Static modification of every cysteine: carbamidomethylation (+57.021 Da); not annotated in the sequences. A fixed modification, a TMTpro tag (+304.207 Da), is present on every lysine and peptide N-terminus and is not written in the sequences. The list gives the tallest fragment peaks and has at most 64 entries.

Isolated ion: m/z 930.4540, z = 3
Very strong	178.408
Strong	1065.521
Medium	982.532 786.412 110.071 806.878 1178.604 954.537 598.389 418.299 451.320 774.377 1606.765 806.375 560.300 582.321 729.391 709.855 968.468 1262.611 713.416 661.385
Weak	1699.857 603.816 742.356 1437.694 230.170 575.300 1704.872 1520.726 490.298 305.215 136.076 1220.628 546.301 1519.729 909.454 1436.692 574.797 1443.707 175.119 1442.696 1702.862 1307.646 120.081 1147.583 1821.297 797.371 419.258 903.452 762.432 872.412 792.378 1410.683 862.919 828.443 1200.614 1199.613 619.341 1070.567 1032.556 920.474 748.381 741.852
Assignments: 110.07 immonium H; 120.08 immonium F; 136.08 immonium Y; 175.12 y1; 305.22 cleaved tag; 419.26 b1; 490.30 y4; 560.30 b7^2; 582.32 b2; 603.82 b8^2; 619.34 y5; 729.39 b3; 741.85 b10^2; 748.38 y6; 786.41 b4; 797.37 b11-H2O^2; 806.38 b11^2; 806.88 b11^2+i; 862.92 b12^2; 954.54 a6; 968.47 y8; 982.53 b6; 1065.52 y9; 1178.60 y10; 1307.65 y11; 1436.69 y12; 1437.69 y12+i; 1519.73 y13-CH4SO; 1520.73 y13-CH4SO+i; 1606.77 y14-CH4SO
Best hit: NYFGPVHSM[Oxidation]EELPGYEETLTR
Posterior probability: 99%
Modifications: oxidation on M9
Chemical formula: C118[13C]7H186N28[15N]2O40S
Monoisotopic mass: 2788.3339 Da
Error: +2.3 ppm
Cleavages seen: 16 of 20
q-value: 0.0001
Protein match: E3 ubiquitin-protein ligase RNF123 (RNF123, Q5XPI4)
Residues: 879-899
Precursor neutral mass: 2788.340 Da
Likely also present: IGADEEIDDFK [z=2] - 451.32 y1; 598.39 y2; 661.39 b4; 713.42 y3; 828.44 y4; 1032.56 b7; 1070.57 y6; 1147.58 b8; 1199.61 y7; 1262.61 b9; 1442.70 y10

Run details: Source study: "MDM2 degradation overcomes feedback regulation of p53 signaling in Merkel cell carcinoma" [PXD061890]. The material is from Homo sapiens. Digestion was done with trypsin. Acquired on Orbitrap Fusion Lumos with HCD.